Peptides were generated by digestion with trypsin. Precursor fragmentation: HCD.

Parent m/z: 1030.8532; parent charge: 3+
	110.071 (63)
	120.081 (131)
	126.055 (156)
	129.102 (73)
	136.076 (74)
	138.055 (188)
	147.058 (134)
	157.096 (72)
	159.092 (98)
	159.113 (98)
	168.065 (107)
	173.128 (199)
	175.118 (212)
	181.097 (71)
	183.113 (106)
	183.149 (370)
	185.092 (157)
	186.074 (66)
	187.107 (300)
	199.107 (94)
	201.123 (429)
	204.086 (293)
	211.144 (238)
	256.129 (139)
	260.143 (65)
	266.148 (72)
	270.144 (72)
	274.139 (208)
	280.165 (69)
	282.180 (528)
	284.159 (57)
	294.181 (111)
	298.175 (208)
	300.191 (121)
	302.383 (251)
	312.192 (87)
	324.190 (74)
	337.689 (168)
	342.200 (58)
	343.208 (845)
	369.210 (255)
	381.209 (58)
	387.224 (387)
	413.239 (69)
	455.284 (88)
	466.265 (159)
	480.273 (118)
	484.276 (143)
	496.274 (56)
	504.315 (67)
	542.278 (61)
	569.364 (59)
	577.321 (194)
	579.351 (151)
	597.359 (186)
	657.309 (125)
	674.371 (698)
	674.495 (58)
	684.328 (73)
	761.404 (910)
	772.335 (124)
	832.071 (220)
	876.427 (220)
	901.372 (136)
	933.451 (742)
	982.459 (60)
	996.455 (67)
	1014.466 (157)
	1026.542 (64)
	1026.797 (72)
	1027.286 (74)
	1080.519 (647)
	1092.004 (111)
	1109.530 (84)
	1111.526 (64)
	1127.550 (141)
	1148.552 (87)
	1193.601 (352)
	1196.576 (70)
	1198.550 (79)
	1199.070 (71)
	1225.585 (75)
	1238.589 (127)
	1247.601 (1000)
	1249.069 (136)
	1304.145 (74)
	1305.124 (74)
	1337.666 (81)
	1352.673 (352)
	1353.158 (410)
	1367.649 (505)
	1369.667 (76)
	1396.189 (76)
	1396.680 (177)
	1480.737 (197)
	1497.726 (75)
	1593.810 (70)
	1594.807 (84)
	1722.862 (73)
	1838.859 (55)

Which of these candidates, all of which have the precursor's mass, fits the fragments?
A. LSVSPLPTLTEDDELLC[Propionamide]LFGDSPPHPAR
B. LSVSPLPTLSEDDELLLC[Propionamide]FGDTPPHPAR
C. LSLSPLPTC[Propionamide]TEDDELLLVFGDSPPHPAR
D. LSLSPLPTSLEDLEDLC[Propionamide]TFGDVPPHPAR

It is A, LSVSPLPTLTEDDELLC[Propionamide]LFGDSPPHPAR. Matching the b and y ions to the spectrum gives 30 for A, 18 for B, 12 for C and 12 for D.

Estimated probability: 90%
What each peak is: 110.071 immonium H, 120.081 immonium F, 157.096 internal SP-28, 159.113 internal SV-28, 173.128 a2, 175.118 y1, 181.097 internal PT-18, 183.113 b2-18, 183.149 internal PL-28, 185.092 internal SP, 187.107 internal SV, 199.107 internal PT, 201.123 b2, 211.144 internal PL, 256.129 internal SVS-18, 266.148 internal VSP-18, 274.139 internal SVS, 280.165 internal SPL-18, 282.180 b3-18, 284.159 internal VSP, 294.181 internal LPT-18, 298.175 internal SPL, 300.191 b3, 312.192 internal LPT, 337.689 y6^2+, 343.208 y3, 369.210 b4-18, 381.209 y7^2+, 387.224 b4, 413.239 internal PTLT, 466.265 b5-18, 480.273 y4, 484.276 b5, 542.278 internal PTLTE, 569.364 a6, 577.321 y5, 579.351 b6-18, 597.359 b6, 657.309 internal PTLTED, 674.371 y6, 684.328 y12^2+, 761.404 y7, 876.427 y8, 933.451 y9, 1080.519 y10, 1092.004 y19^2+, 1148.552 y20^2+, 1193.601 y11, 1199.070 y21^2+, 1238.589 y22-18^2+, 1247.601 y22^2+, 1304.145 y23^2+, 1352.673 y24^2+, 1353.158 y24^2+ isotope, 1367.649 y12, 1396.189 y25^2+, 1396.680 y25^2+ isotope, 1480.737 y13, 1497.726 b14, 1593.810 y14, 1594.807 y14 isotope, 1722.862 y15